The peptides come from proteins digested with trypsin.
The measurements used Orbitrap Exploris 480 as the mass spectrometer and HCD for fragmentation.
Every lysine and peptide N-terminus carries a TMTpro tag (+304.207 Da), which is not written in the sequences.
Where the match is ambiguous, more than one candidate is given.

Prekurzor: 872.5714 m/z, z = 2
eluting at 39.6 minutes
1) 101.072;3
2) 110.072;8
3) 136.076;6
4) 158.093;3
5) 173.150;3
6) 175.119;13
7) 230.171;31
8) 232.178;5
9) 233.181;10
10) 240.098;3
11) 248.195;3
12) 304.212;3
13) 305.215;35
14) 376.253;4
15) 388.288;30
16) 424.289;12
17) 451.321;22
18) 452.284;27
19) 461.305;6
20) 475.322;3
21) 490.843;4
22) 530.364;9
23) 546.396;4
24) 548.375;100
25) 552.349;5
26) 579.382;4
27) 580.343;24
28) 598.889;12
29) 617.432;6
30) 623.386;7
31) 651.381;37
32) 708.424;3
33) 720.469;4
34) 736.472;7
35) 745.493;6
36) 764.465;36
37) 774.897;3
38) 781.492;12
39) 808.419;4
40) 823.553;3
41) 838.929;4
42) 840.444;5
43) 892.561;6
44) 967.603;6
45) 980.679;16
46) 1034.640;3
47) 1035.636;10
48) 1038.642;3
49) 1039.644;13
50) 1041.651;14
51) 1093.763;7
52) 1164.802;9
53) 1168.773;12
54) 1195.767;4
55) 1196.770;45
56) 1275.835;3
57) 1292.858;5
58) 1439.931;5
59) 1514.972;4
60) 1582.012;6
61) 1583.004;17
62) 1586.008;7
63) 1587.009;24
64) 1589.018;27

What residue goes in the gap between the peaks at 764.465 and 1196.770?
The step is 432.305; lysine (K) with a TMTpro tag has residue mass 432.302 and matches it.

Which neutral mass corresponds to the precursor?
Evaluating 2 × (m/z − 1.00728) gives 1743.128 Da.

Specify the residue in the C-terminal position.
Residue: lysine (K).

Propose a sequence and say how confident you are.
1. FQALKPK (prob. 99%)

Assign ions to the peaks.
{"y1": 451.32, "y2": 548.38, "y3": 980.68, "y4": 1093.76, "y5": 1164.80, "y6": 1292.86, "b1": 452.28, "b2": 580.34, "b3": 651.38, "b4": 764.47, "b5": 1196.77, "b5++": 598.89, "y2-H2O": 530.36, "y6-NH3": 1275.84, "a1": 424.29, "a2": 552.35, "a3": 623.39, "a4": 736.47, "a5": 1168.77, "internal LK": 546.40, "internal ALK": 617.43, "internal QALK": 745.49, "immonium Q": 101.07, "cleaved tag": 305.22}

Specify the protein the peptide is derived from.
EH domain-containing protein 1 (Ehd1, Q9WVK4), residues 371 to 377.

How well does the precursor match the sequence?
Theoretical m/z = 872.5687, thus error = +3.1 ppm.

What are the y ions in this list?
y1, y2, y3, y4, y5 and y6.

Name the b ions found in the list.
b1, b2, b3, b4 and b5.